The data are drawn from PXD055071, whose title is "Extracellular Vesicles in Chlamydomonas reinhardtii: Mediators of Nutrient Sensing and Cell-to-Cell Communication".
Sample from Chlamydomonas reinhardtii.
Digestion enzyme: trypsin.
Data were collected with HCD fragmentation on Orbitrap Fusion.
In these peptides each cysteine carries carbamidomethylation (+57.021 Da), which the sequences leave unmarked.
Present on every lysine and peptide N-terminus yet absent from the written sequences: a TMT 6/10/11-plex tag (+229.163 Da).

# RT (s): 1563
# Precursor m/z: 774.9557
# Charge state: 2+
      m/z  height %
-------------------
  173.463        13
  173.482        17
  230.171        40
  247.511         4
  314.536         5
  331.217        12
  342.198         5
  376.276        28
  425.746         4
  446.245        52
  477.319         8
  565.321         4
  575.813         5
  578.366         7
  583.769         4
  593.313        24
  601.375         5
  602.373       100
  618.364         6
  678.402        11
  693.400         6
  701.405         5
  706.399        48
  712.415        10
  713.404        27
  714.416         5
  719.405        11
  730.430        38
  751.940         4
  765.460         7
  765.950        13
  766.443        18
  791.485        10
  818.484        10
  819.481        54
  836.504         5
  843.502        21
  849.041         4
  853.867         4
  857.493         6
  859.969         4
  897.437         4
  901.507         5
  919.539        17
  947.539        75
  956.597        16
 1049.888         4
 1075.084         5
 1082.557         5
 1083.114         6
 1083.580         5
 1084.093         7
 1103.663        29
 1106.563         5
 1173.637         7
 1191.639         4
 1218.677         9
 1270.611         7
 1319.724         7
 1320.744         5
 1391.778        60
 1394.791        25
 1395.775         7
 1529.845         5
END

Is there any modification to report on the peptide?
No, none.

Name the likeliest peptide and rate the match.
TDFLIQPEK - very strong

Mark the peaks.
y1 376.276 | y3 602.373 | y4 730.430 | y6 956.597 | y7 1103.663 | b1 331.217 | b2 446.245 | b3 593.313 | b4 706.399 | b5 819.481 | b6 947.539 | b8 1173.637 | y4-H2O 712.415 | y4-NH3 713.404 | a3 565.321 | a4 678.402 | a5 791.485 | a6 919.539 | parent-H2O 2+ 765.950 | parent-NH3 2+ 766.443 | whole tag 230.171